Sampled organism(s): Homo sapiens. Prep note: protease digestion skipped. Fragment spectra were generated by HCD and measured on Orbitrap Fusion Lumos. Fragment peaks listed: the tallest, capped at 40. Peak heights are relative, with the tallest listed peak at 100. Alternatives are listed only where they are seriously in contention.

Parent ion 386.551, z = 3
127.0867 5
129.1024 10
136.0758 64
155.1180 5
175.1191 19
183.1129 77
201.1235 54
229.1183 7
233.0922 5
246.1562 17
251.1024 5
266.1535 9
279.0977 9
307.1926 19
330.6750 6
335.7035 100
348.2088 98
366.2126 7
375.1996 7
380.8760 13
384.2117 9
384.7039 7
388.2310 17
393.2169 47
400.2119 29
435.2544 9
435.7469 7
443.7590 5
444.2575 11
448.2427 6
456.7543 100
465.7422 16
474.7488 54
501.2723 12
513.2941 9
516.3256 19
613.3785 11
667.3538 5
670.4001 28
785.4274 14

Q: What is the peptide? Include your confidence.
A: {"DLLREREAR": "99%"}

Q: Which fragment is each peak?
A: 175.1191 (y(1)) | 201.1235 (a(2)) | 229.1183 (b(2)) | 246.1562 (y(2)) | 266.1535 (y(4)²⁺) | 330.6750 (y(5)²⁺) | 348.2088 (y(8)³⁺) | 375.1996 (y(3)) | 380.8760 (parent-NH3³⁺) | 400.2119 (y(6)-NH3²⁺) | 513.2941 (y(4)-H2O)